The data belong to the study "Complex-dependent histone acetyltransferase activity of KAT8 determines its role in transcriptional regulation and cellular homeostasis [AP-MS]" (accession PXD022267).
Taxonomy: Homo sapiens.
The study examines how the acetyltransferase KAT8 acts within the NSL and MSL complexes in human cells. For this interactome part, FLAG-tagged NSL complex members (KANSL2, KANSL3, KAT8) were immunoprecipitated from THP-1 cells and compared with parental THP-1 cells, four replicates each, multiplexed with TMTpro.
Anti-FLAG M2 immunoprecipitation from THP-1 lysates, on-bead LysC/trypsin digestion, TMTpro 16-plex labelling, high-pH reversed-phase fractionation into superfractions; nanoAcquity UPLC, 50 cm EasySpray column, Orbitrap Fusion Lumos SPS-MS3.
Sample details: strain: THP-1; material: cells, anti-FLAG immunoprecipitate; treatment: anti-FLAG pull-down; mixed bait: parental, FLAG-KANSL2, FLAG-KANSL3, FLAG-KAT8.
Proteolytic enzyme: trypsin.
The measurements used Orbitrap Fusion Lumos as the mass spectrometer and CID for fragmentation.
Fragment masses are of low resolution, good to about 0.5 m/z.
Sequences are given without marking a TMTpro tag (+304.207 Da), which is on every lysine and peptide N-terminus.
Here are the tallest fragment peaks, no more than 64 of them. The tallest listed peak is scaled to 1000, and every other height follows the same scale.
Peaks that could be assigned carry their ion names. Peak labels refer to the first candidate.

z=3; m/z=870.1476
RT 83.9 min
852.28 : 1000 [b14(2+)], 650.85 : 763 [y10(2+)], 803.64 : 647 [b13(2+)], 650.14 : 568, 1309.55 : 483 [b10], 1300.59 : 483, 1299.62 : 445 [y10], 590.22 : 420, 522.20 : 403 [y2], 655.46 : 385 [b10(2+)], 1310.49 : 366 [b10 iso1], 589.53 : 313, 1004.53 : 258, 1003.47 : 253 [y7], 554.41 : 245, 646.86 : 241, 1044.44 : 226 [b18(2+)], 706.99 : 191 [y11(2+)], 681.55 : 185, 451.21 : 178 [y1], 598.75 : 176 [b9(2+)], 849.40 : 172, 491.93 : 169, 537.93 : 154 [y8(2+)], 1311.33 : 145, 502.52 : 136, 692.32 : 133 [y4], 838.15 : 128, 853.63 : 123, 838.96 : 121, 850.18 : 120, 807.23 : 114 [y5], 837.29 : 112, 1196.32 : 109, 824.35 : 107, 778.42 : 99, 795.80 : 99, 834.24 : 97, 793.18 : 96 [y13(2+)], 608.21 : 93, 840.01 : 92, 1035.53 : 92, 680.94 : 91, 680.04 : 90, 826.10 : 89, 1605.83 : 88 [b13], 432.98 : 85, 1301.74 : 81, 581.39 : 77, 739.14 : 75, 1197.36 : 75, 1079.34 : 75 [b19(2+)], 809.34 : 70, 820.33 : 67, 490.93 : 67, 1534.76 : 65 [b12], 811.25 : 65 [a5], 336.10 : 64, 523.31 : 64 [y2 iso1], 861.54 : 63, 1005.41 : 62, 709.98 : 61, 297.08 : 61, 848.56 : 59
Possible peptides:
1. TMNTSGQTALPQAPVN[+0.9840]GLAK: 98%
Theoretical neutral mass: 2607.4187 Da; Mass error: +0.9 ppm; Cleavages seen: 10 of 19; From protein: KAT8 regulatory NSL complex subunit 1 (KANSL1, Q7Z3B3); Residues: 140-159